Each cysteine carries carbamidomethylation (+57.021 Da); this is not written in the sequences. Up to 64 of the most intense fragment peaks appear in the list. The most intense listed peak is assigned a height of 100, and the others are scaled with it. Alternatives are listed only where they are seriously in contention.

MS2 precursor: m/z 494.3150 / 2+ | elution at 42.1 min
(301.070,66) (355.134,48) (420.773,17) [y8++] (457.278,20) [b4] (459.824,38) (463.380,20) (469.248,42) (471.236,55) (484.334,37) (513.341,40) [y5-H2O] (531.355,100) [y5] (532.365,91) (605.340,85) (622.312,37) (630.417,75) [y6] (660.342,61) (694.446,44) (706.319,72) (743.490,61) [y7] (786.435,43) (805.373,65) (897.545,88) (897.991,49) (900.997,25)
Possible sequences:
* FPLVGTILK, probability 99%
Mods: none | Chemical formula: C49H82N10O11 | Precursor mass error: -1.0 ppm | Share of listed intensity explained: 24% | Cleavages seen: 4 of 8 | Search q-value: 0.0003 | Protein's organism: Caulobacter vibrioides | Order not fixed by the main ion series: G5-K9

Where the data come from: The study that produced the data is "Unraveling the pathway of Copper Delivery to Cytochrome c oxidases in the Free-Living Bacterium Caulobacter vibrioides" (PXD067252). Source species: Caulobacter vibrioides NA1000. Conditions of this sample: strain: NA1000; material: whole cells. The protein sample was treated with trypsin for digestion. Spectra were acquired on timsTOF Pro.